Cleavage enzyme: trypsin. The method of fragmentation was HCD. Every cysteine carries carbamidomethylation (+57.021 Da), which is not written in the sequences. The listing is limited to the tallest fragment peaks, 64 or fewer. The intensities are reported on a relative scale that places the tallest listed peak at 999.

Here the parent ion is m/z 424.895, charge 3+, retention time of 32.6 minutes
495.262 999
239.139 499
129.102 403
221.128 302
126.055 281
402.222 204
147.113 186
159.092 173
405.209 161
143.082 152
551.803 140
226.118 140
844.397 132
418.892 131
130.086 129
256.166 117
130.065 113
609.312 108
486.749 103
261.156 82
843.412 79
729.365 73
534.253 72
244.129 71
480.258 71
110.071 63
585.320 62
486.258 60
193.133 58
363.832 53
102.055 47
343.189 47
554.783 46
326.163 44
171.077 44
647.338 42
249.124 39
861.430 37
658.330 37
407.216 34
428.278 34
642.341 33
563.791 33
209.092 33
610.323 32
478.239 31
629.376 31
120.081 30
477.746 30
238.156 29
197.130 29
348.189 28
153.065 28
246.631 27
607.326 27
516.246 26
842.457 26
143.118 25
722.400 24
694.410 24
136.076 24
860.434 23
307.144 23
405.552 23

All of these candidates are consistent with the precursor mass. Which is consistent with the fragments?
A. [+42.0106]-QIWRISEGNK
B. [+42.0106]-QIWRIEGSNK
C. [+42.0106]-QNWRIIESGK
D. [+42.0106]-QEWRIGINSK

B - [+42.0106]-QIWRIEGSNK. Matches (b and y ions) = 9 for A, 11 for B, 4 for C and 5 for D.

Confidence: secure, 99%
Labelled peaks:
imm(E)	102.055
y1-18	129.102
y1-17	130.086
a1	143.082
y1	147.113
imm(W)	159.092
b1	171.077
y2-17	244.129
a2	256.166
y2	261.156
int(WR)	343.189
y3	348.189
y7^2	402.222
y4	405.209
prec-18^3	418.892
y8-18^2	486.258
y8-17^2	486.749
y8^2	495.262
y5-18	516.246
y5	534.253
y9^2	551.803
b9-18^2	554.783
b9^2	563.791
int(WRIE)	585.320
b4-17	609.312
y6	647.338
b5-17	722.400